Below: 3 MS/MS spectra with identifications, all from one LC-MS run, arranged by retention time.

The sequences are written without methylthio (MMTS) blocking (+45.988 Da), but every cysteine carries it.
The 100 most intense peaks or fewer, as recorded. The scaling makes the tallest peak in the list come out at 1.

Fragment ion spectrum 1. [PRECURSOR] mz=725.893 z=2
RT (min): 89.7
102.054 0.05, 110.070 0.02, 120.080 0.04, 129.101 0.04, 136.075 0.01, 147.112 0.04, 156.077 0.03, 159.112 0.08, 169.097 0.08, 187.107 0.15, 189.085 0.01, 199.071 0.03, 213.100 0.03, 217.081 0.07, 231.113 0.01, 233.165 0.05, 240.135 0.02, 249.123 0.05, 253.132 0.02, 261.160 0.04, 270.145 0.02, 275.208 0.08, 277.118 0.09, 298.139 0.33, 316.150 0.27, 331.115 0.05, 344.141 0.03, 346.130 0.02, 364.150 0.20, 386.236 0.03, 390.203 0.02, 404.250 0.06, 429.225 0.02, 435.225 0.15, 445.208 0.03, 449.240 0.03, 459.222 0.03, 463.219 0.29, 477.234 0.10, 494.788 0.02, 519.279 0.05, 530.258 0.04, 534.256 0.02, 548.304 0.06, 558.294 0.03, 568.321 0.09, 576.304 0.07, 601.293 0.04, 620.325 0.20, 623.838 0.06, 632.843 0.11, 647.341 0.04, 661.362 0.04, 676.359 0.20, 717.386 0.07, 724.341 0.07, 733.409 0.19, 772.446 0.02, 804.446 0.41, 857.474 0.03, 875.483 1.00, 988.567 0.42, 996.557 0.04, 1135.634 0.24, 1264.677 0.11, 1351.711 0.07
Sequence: VSEFIAAITDEKK 99%
Fragment annotation: 875.483 y8, 988.567 y9, 804.446 y7, 298.139 b3-18, 463.219 b4, 316.150 b3, 1135.634 y10, 620.325 y5, 364.150 internal SEF, 676.359 y12^2+, 733.409 y6, 187.107 b2, 435.225 a4, 632.843 y11^2+, 1264.677 y11, 477.234 internal SEFI, 277.118 internal EF, 568.321 y10^2+, 169.097 b2-18, 275.208 y2, 159.112 a2, 717.386 parent-17^2+, 576.304 b5, 1351.711 y12, 217.081 internal SE, 548.304 a5, 404.250 y3, 623.838 y11-18^2+, 519.279 y4, 102.054 immonium E, 249.123 internal EF-28, 233.165 internal FI-28, 129.101 y1-18, 261.160 internal FI, 120.080 immonium F, 147.112 y1, 647.341 b6, 199.071 internal SE-18, 445.208 b4-18, 558.294 b5-18, 857.474 y8-18, 386.236 y3-18, 390.203 internal EFI, 494.788 y9^2+

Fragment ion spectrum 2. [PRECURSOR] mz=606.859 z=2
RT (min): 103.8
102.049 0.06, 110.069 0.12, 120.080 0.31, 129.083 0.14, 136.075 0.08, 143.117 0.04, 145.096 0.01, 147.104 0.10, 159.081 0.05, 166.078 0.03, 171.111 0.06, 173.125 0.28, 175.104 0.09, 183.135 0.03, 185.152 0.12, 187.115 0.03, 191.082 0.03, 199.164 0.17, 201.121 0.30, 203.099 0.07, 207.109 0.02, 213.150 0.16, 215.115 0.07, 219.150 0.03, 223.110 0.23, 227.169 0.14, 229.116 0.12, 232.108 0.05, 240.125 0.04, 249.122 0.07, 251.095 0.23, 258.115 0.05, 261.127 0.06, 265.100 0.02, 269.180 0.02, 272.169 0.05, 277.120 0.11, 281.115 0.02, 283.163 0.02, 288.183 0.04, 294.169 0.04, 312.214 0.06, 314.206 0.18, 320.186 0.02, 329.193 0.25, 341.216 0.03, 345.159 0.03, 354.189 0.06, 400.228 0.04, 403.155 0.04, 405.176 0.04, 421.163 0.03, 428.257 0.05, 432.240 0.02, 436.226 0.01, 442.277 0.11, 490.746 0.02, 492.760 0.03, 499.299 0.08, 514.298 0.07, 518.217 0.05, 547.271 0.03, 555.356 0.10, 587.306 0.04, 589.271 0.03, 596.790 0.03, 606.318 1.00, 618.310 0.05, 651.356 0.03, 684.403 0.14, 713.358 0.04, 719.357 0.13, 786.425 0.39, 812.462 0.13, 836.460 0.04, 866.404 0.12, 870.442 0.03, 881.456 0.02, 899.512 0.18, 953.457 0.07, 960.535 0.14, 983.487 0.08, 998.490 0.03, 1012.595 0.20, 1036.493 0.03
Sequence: TVLITWVQPR 90%
Fragment annotation: 786.425 y6, 201.121 b2, 173.125 a2, 1012.595 y8, 314.206 b3, 899.512 y7, 499.299 y4, 514.298 internal LITW, 272.169 y2, 400.228 y3

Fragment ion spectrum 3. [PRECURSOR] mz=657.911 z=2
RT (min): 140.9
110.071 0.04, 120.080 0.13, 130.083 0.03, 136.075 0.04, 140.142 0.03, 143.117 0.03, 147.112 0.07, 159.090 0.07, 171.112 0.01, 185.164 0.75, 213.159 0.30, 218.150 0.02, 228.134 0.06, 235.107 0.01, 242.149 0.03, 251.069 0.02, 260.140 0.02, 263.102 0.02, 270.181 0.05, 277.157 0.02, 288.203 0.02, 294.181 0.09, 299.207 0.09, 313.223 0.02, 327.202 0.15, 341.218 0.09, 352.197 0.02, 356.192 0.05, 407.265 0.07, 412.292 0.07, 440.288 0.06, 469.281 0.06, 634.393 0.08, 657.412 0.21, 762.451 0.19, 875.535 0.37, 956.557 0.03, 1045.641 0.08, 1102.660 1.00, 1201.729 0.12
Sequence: IVGGIIQNILFK 99%
Fragment annotation: 1102.660 y10, 185.164 a2, 875.535 y7, 213.159 b2, 762.451 y6, 327.202 b4, 120.080 immonium F, 1201.729 y11, 294.181 y2, 299.207 a4, 341.218 internal NIL, 634.393 y5, 1045.641 y9, 412.292 a5, 407.265 y3, 147.112 y1, 228.134 internal NI, 440.288 b5, 270.181 b3, 356.192 internal IQN, 242.149 internal IQ, 143.117 internal GI-28, 277.157 y2-17, 171.112 internal GI

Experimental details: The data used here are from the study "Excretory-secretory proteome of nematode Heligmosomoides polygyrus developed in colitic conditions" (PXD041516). The sample material stems from Heligmosomoides polygyrus bakeri. Sample details: material: excretory-secretory products; time: L4 stage (6 days post infection). Proteolytic enzyme: trypsin. Mass spectrometer: LTQ Orbitrap Elite.